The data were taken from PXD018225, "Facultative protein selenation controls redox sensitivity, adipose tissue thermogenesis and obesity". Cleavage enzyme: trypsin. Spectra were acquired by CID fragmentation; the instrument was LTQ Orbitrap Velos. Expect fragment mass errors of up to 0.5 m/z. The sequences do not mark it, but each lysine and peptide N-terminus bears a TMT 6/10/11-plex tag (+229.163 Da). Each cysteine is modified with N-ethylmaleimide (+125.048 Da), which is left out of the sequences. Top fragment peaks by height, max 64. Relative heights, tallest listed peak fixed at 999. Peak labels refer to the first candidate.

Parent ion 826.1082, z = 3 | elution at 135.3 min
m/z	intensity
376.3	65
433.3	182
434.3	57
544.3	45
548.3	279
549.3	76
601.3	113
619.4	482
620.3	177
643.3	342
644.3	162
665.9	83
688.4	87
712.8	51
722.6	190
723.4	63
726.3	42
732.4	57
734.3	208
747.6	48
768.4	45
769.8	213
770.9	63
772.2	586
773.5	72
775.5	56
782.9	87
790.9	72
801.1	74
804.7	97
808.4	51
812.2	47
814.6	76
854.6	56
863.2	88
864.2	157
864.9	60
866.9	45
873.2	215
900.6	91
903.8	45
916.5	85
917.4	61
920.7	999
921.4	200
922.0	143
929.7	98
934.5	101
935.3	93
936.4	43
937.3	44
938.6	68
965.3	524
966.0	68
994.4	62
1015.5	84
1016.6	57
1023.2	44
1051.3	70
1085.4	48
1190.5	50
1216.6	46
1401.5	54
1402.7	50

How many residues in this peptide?
It has 19 residues.

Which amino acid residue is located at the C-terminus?
K = lysine.

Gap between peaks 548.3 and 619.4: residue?
Observed 71.1, residue mass 71.0, matched to alanine (A).

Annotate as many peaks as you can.
y(1) at 376.3; y(2) at 433.3; y(3) at 548.3; y(4) at 619.4; y(5) at 732.4; y(7) at 934.5; b(3) at 544.3; b(4) at 643.3; b(10)++ at 665.9; b(11)++ at 722.6; b(12)++ at 772.2; b(14)++ at 873.2; b(15)++ at 929.7; b(16)++ at 965.3; y(4)-H2O at 601.3; y(7)-H2O at 916.5; b(14)-H2O++ at 864.2; b(15)-H2O++ at 920.7; y(2) isotope at 434.3; y(3) isotope at 549.3; y(4) isotope at 620.3; b(4) isotope at 644.3; y(7)-H2O isotope at 917.4

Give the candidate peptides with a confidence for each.
QADVPAEFQDLVDSIADGK (confident)

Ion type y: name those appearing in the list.
y1, y2, y3, y4, y5 and y7.

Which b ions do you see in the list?
b3, b4, b10, b11, b12, b14, b15 and b16.